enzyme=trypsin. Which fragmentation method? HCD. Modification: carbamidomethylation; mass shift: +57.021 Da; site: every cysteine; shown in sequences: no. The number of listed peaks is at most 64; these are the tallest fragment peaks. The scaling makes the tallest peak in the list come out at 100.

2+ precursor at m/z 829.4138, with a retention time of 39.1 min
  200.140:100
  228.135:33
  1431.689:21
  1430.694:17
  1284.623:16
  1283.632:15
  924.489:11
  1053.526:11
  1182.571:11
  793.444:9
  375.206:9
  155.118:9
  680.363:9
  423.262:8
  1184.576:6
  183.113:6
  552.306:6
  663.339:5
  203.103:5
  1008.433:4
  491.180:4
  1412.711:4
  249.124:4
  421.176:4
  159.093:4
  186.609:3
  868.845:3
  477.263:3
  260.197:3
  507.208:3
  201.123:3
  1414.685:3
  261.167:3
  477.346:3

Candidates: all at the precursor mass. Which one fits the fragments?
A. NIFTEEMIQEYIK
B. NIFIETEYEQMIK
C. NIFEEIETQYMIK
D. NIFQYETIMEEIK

Best fit: A

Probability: 99%
Labelled peaks:
a2	200.140
b2	228.135
y11 13C	1431.689
y11	1430.694
y10	1283.632
y7	924.489
y8	1053.526
y9	1182.571
y6	793.444
b3	375.206
y5	680.363
y3	423.262
y4	552.306
y5-NH3	663.339
internal TEEM	491.180
internal FT	249.124
internal QEY	421.176
y2	260.197
internal FTEE	507.208